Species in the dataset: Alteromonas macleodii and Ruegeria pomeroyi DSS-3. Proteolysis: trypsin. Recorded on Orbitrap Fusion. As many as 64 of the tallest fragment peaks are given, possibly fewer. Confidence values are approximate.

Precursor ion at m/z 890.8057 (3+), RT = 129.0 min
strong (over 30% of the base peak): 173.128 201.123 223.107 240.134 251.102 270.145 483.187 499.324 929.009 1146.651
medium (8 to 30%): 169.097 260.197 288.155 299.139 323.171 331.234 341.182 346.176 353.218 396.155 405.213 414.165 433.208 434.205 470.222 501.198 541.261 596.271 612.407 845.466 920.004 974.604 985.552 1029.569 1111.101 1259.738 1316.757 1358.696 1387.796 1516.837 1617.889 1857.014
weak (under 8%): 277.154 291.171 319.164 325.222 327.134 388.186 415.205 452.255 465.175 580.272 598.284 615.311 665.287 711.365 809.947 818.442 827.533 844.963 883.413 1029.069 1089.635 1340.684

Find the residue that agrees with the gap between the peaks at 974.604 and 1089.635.
The gap amounts to 115.031; the matching residue is aspartate (D) at residue mass 115.027.

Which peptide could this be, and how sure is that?
* SISYYSIPAATEAGLGDFSKLPAALK	99%

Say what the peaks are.
260.20 = y2 | 331.23 = y3 | 499.32 = y5 | 612.41 = y6 | 827.53 = y8 | 974.60 = y9 | 1089.64 = y10 | 1146.65 = y11 | 1259.74 = y12 | 1316.76 = y13 | 1387.80 = y14 | 1516.84 = y15 | 1617.89 = y16 | 844.96 = y17++ | 1857.01 = y19 | 929.01 = y19++ | 985.55 = y20++ | 1029.07 = y21++ | 201.12 = b2 | 288.16 = b3 | 920.00 = y19-H2O++ | 270.15 = b3-H2O | 433.21 = b4-H2O | 596.27 = b5-H2O | 173.13 = a2 | 169.10 = int. PA | 223.11 = int. SY-CO | 240.13 = int. PAA | 251.10 = int. SY | 299.14 = int. YY-CO | 327.13 = int. YY | 341.18 = int. PAAT | 353.22 = int. IPAA | 396.16 = int. SYY-H2O | 414.17 = int. SYY | 470.22 = int. PAATE | 501.20 = int. SYYS | 541.26 = int. PAATEA | 845.47 = y17++ M+1 | 1029.57 = y21++ M+1